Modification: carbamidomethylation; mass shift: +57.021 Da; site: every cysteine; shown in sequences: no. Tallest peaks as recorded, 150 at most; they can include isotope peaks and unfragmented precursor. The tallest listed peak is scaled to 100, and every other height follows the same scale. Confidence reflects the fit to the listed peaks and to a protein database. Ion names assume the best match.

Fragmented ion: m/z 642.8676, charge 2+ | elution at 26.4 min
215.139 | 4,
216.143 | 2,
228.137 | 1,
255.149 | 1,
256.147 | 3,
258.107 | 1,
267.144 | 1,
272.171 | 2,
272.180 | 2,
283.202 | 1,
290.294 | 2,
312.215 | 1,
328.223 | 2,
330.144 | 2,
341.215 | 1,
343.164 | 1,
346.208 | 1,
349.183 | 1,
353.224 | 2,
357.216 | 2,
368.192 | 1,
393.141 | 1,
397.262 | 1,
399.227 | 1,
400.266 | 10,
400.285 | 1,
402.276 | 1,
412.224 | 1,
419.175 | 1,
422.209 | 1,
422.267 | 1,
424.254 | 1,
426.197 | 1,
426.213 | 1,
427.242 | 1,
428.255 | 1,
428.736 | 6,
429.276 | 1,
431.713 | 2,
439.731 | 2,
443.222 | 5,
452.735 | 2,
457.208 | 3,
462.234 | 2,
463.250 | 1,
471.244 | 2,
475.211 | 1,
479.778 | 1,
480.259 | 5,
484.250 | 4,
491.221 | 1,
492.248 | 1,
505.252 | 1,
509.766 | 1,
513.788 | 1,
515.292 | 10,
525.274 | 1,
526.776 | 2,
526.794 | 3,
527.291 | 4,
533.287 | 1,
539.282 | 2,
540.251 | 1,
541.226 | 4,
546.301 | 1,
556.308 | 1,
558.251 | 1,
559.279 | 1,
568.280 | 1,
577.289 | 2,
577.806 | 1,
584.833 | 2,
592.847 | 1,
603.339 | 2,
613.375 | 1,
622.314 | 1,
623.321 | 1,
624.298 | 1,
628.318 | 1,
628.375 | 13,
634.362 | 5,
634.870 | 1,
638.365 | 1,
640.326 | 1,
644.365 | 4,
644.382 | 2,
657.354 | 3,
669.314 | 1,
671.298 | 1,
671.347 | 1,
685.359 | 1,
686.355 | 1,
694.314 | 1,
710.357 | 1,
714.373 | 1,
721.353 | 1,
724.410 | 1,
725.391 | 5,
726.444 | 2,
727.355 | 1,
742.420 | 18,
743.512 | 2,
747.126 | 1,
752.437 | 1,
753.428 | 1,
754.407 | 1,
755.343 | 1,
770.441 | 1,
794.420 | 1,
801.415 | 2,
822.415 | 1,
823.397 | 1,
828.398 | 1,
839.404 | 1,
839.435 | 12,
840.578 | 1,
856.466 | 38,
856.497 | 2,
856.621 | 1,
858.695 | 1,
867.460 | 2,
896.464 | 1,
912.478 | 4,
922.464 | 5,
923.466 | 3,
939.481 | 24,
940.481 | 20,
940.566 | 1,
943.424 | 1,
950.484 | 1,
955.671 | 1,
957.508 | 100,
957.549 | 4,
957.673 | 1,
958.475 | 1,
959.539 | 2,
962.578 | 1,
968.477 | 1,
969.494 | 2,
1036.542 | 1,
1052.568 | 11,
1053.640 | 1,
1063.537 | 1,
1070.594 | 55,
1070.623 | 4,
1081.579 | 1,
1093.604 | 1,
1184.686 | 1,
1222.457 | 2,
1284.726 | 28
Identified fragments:
b2	215.139
y2-NH3	255.149
y2	272.171
b3	328.223
y3	400.266
y7²⁺	428.736
b4	429.276
internal-ITNN	443.222
y4	515.292
y9-H2O²⁺	526.794
y9-NH3²⁺	527.291
y5	628.375
precursor-NH3²⁺	634.362
precursor-NH3²⁺+i	634.870
b6-NH3	640.326
b6	657.354
y6-H2O	724.410
y6-NH3	725.391
y6	742.420
b7-H2O	752.437
b7	770.441
y7-NH3	839.435
y7	856.466
b8-H2O	867.460
y8	957.508
y9	1070.594
precursor	1284.726
Rank 1: TLITNNLDKPR
Estimated probability: 99%
PTMs: none
Formula: C55H97N17O18
Calculated mass: 1283.7197 Da
Precursor error: +0.7 ppm
Matched intensity: 59%
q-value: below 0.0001
Source protein: Low-density lipoprotein receptor-like (ldlrb, A0A8D0DDB6)
Protein positions: 517-527
Neutral mass: 1283.721 Da
Residues whose order the peaks leave open: T1-L2, P10-R11

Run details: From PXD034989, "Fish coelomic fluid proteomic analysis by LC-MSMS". The sample was digested using trypsin. Instrument for these spectra: timsTOF Pro.